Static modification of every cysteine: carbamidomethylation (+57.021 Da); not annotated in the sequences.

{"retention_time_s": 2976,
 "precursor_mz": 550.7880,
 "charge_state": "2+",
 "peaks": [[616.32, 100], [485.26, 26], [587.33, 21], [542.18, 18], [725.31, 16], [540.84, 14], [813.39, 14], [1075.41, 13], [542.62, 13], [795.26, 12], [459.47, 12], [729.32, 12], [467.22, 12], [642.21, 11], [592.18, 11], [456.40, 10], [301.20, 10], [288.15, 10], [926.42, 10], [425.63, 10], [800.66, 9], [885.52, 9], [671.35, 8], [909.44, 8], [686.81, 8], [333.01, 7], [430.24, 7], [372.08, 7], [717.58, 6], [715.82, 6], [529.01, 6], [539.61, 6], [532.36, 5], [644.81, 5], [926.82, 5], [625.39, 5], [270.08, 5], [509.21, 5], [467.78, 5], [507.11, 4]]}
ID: GNEAIGEAAIR
Confidence: secure, 99%
PTMs: none
Elemental formula: C45H77N15O17
Calculated mass: 1099.5622 Da
Precursor error: -0.7 ppm
Cleavages seen: 6 of 10
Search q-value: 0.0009
Precursor neutral mass: 1099.561 Da
Order not fixed by the main ion series: G1-E3, G6-E7
Peak identities: y2-H2O 270.08 | y2 288.15 | b3 301.20 | b4 372.08 | y4 430.24 | y9-H2O 2+ 456.40 | b5-H2O 467.22 | b5 485.26 | y6 616.32 | b7 671.35 | b8-NH3 725.31 | y7 729.32 | b9-H2O 795.26 | y8 800.66 | b9 813.39 | b10-NH3 909.44 | b10 926.42

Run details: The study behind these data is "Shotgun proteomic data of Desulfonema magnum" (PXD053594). The biological material was derived from Desulfonema magnum str. Montpellier. Sample details: material: cells; medium: 4-hydroxybenzoate; extract: whole-cell lysate, in-solution tryptic digest (shotgun). Proteins were proteolysed with trypsin. The peptides were measured on Bruker Daltonics amaZon series. MS2 resolution: low (0.5 m/z tolerance).